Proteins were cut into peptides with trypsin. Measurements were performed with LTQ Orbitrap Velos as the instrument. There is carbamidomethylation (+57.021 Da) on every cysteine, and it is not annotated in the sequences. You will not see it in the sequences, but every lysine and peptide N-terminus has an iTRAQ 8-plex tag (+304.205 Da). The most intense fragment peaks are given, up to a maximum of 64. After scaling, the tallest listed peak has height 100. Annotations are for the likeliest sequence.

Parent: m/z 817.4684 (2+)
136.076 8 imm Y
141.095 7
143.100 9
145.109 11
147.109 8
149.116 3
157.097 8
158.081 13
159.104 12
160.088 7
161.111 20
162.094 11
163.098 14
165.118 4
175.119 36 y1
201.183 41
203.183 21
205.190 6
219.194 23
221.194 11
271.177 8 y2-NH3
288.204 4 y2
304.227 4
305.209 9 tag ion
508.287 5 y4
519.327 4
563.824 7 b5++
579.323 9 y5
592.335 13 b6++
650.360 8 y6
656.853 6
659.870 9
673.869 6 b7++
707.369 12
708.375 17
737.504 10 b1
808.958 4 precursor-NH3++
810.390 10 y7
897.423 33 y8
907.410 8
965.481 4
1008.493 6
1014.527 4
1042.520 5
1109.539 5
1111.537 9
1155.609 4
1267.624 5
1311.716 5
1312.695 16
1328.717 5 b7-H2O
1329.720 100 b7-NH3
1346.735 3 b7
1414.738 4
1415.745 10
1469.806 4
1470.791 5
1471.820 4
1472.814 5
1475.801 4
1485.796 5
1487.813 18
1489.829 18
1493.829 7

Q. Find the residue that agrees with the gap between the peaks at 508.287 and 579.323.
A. Difference 71.036, in line with alanine (A) (residue mass 71.037).

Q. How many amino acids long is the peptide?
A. The peptide is 9 residues long.

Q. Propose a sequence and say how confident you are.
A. KSCAAGYIR, 99%

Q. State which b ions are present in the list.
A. b1, b5, b6 and b7.

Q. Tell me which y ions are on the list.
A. y1, y2, y4, y5, y6, y7 and y8.